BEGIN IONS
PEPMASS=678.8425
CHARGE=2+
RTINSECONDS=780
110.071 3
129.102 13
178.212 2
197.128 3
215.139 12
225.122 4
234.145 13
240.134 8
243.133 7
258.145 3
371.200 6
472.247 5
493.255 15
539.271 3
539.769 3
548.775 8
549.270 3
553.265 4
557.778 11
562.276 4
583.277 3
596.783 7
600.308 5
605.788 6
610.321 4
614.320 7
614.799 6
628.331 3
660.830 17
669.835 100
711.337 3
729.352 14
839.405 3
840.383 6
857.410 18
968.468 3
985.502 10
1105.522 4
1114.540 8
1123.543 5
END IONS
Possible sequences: {"ELEKQEQTHSK": "99%"}
PTMs: none; Calculated monoisotopic mass: 1355.6681 Da; Precursor mass error: +1.7 ppm; Share of listed intensity explained: 90%; Measured neutral mass: 1355.670 Da; Residues whose order the peaks leave open: none
Interpreted peaks:
234.15: y2
371.20: y3
472.25: y4
600.31: y5
729.35: y6
857.41: y7
985.50: y8
493.26: y8++
1114.54: y9
557.78: y9++
614.32: y10++
243.13: b2
628.33: b5
1123.54: b9
562.28: b9++
605.79: b10++
129.10: y1-H2O
583.28: y5-NH3
711.34: y6-H2O
839.41: y7-H2O
840.38: y7-NH3
548.78: y9-H2O++
549.27: y9-NH3++
225.12: b2-H2O
610.32: b5-H2O
968.47: b8-H2O
1105.52: b9-H2O
553.27: b9-H2O++
596.78: b10-H2O++
215.14: a2
669.84: p-H2O++
240.13: internal-EK-H2O
258.15: internal-EK
110.07: immonium H

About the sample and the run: Spectra were recorded on Orbitrap Fusion ETD using HCD fragmentation. No biological sample was used; the peptides were synthesised.